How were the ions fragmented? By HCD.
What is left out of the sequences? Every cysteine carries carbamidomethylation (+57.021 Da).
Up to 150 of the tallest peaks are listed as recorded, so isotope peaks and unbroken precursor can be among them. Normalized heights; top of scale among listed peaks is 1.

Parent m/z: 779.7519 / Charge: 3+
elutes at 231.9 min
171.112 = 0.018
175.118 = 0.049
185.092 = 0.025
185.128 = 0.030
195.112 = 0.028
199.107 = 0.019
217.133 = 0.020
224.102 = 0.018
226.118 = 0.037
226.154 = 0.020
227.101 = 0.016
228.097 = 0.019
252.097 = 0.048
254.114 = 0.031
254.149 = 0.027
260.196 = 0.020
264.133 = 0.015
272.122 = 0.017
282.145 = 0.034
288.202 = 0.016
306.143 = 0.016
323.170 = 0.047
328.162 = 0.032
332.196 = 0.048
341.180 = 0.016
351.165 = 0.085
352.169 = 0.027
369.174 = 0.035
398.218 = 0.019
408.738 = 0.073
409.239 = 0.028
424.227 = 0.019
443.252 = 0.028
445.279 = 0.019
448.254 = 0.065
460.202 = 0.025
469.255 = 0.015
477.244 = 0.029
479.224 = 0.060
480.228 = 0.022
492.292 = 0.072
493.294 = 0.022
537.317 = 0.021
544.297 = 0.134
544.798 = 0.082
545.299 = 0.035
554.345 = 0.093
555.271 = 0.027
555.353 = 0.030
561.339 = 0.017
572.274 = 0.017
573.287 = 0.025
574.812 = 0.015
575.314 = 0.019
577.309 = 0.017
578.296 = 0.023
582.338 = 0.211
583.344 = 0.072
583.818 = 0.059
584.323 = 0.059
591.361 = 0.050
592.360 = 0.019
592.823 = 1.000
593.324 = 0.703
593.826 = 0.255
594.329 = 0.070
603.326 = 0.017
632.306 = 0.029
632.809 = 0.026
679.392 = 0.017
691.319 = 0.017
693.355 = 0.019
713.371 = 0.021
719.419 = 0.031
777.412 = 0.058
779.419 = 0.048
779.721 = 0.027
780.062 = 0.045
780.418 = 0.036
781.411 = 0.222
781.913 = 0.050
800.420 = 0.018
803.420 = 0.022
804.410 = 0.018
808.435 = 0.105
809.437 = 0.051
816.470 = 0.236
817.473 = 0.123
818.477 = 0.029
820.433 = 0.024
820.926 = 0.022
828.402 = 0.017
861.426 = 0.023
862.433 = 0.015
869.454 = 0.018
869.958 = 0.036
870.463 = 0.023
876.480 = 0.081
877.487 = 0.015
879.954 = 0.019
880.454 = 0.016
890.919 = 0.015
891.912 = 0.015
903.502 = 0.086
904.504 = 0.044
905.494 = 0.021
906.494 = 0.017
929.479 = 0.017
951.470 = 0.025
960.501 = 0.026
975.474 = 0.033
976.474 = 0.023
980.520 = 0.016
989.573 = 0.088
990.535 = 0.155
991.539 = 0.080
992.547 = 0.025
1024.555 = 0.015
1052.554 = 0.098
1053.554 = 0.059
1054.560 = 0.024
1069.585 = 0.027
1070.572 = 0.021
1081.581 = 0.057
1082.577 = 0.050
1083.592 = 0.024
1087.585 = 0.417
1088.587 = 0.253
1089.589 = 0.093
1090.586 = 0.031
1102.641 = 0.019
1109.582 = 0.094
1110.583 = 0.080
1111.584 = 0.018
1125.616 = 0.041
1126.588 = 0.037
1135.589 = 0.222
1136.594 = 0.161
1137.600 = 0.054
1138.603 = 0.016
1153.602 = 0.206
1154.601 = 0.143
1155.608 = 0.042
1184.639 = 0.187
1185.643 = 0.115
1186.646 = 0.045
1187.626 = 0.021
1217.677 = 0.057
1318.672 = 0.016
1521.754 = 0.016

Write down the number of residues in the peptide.
21 amino acid residues.

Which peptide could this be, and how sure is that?
ALFLHPEPFTPPSSPQVGFLR 0.99

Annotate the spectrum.
mz,ion
175.118,y1
288.202,y2
492.292,y4
591.361,y5
719.419,y6
816.470,y7
408.738,y7^2
903.502,y8
990.535,y9
1087.585,y10
544.297,y10^2
1184.639,y11
592.823,y11^2
185.128,b2
332.196,b3
445.279,b4
582.338,b5
679.392,b6
808.435,b7
905.494,b8
1052.554,b9
1153.602,b10
577.309,b10^2
443.252,y8-H2O^2
1069.585,y10-H2O
583.818,y11-H2O^2
869.454,y16-H2O^2
1135.589,b10-H2O
554.345,a5
877.487,a8
1024.555,a9
171.112,int. TP-CO
185.092,int. PS
195.112,int. PP
199.107,int. TP
226.118,int. PQ
227.101,int. PE
254.114,int. PSS-H2O
264.133,int. PPS-H2O
272.122,int. PSS
282.145,int. PPS
369.174,int. PPSS
398.218,int. FLH
477.244,int. LHPE
572.274,int. PEPFT
409.239,y7^2+i
493.294,y4+i
544.798,y10^2+i
545.299,y10^2+2i
555.353,a5+i
583.344,b5+i
584.323,y11-H2O^2+i
592.360,y5+i
593.324,y11^2+i
593.826,y11^2+2i
594.329,y11^2+3i
809.437,b7+i
817.473,y7+i
818.477,y7+2i
869.958,y16-H2O^2+i
870.463,y16-H2O^2+2i
904.504,y8+i
906.494,b8+i
991.539,y9+i
992.547,y9+2i
1053.554,b9+i
1054.560,b9+2i
1088.587,y10+i
1089.589,y10+2i
1090.586,y10+3i
1136.594,b10-H2O+i
1137.600,b10-H2O+2i
1138.603,b10-H2O+3i
1154.601,b10+i
1155.608,b10+2i
1185.643,y11+i
1186.646,y11+2i

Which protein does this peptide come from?
Nucleolar protein 6 (NOL6, Q9H6R4), residues 882 to 902.

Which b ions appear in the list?
b2, b3, b4, b5, b6, b7, b8, b9 and b10.

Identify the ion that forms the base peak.
The ion at m/z 592.823 is y11^2, corresponding to the last 11 residues (PPSSPQVGFLR), charge 2+.